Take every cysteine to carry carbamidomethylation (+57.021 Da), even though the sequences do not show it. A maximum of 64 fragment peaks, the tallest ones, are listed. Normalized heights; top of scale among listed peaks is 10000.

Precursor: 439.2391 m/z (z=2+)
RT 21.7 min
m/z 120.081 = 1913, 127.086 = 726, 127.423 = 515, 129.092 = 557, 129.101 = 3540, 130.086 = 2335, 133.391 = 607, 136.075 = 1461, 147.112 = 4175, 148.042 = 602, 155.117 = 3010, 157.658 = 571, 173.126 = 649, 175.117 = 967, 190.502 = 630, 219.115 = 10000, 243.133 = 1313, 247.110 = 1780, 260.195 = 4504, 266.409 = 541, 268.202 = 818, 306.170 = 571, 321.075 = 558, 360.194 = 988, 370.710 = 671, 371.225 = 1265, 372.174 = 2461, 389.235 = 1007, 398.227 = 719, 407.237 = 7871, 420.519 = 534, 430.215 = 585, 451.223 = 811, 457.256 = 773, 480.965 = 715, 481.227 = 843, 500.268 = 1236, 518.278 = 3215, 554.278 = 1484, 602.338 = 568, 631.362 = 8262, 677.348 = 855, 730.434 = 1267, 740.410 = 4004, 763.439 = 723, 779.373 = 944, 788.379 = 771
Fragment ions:
ion	m/z
y1	147.112
y2	260.195
y3	389.235
y4	518.278
y5	631.362
y6	730.434
b2	247.110
b3	360.194
y1-H2O	129.101
y1-NH3	130.086
y3-H2O	371.225
y4-H2O	500.268
b5-CH4SO	554.278
a2	219.115
p-CH4SO++	407.237
internal-IE	243.133
internal-IEE	372.174
Proposed sequence: M[+15.9949]VIEEIK
Match probability: 99%
Formula: C38H68N8O13S
Precursor error: +1.1 ppm
Bond coverage: 6 of 6
From protein: DM2 domain-containing protein (CELE_T24G10.2, Q22749)
Residues: 60-66
Taxon: Caenorhabditis elegans
Precursor neutral mass: 876.464 Da

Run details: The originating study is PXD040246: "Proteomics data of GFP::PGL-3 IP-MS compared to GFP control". Organism: Caenorhabditis elegans. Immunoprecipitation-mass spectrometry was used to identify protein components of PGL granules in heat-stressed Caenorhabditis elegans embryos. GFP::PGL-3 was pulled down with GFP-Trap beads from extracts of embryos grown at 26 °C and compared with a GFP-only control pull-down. Conditions of this sample: material: embryos; treatment: heat stress (26 °C); extract: GFP-Trap immunoprecipitation. Digestion was done with trypsin. The measurements used Orbitrap Exploris 480 as the mass spectrometer and HCD for fragmentation.